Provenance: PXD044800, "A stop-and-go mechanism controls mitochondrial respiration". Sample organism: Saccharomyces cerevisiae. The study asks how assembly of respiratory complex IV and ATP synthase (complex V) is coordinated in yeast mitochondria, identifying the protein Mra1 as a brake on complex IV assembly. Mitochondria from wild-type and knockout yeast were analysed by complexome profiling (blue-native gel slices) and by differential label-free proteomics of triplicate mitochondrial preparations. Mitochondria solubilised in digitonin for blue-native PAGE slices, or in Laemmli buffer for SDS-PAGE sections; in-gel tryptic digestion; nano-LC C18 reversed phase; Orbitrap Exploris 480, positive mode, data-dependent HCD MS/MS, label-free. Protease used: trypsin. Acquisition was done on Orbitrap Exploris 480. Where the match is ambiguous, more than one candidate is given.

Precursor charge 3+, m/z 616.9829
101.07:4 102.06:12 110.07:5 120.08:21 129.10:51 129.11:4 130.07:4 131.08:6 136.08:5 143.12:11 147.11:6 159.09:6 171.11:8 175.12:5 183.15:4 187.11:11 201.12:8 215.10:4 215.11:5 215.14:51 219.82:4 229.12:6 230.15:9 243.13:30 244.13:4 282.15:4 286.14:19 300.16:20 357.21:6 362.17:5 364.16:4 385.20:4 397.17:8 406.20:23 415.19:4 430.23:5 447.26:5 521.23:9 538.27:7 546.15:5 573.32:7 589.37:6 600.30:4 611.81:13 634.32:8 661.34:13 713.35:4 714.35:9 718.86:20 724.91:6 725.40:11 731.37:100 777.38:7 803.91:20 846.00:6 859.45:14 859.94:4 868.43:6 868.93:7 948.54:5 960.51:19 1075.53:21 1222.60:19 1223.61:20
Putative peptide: no reliable match